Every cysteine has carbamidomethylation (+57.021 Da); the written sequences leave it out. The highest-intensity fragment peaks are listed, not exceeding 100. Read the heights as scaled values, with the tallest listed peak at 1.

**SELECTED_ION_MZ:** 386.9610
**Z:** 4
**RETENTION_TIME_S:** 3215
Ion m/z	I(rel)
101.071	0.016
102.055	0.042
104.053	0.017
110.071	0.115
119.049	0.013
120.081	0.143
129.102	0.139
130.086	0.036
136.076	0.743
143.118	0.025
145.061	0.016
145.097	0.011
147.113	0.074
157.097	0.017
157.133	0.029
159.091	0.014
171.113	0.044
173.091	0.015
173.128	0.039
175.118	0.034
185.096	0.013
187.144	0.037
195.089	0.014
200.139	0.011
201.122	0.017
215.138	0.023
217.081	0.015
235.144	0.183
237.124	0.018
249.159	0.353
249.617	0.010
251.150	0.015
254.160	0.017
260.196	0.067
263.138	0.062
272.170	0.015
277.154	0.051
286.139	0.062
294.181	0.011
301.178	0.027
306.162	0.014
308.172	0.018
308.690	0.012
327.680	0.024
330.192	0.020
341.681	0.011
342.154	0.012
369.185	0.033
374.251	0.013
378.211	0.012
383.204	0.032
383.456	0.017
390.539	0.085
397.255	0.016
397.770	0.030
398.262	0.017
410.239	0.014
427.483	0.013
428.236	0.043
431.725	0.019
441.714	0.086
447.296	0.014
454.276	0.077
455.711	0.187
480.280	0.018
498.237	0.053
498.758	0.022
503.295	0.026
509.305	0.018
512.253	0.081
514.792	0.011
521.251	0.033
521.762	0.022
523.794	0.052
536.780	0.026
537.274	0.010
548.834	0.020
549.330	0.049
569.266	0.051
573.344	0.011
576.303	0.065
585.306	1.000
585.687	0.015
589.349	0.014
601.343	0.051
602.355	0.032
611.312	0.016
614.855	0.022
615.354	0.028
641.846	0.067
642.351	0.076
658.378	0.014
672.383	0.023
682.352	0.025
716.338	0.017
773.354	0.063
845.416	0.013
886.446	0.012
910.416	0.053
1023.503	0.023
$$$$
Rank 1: VYLPRDEAFGHLK
Reliability: confident, 99%
Alternatives: none close
Monoisotopic mass: 1543.8147 Da
Mass error: +0.1 ppm
Share of listed intensity explained: 68%
Bonds covered: 9 of 12
Cleavage: one end was not made by the enzyme
Identified fragments:
- 102.055: imm(E)
- 110.071: imm(H)
- 120.081: imm(F)
- 129.102: y1-H2O+
- 130.086: y1-NH3+
- 136.076: imm(Y)
- 147.113: y1+
- 195.089: internal GH
- 201.122: y5+++
- 235.144: a2+
- 249.159: internal YL-CO
- 251.150: internal HL
- 254.160: internal PR
- 260.196: y2+
- 263.138: b2+
- 277.154: internal YL
- 301.178: y5++
- 308.172: internal GHL
- 342.154: internal FGH
- 369.185: internal PRD
- 390.539: y10+++
- 397.255: y3+
- 428.236: y11+++
- 454.276: y4+
- 536.780: y9++
- 537.274: b9-H2O++
- 569.266: internal PRDEA
- 576.303: y10-H2O++
- 585.306: y10++
- 601.343: y5+
- 641.846: y11++
- 642.351: y11++ M+1
- 672.383: y6+
- 716.338: internal PRDEAF

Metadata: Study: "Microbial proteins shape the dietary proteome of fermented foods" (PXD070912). Sample details: material: tempeh; extract: SDS lysate, S-Trap tryptic peptides. The proteins were cleaved with trypsin. Spectra were acquired by HCD fragmentation; the instrument was Orbitrap Exploris 480.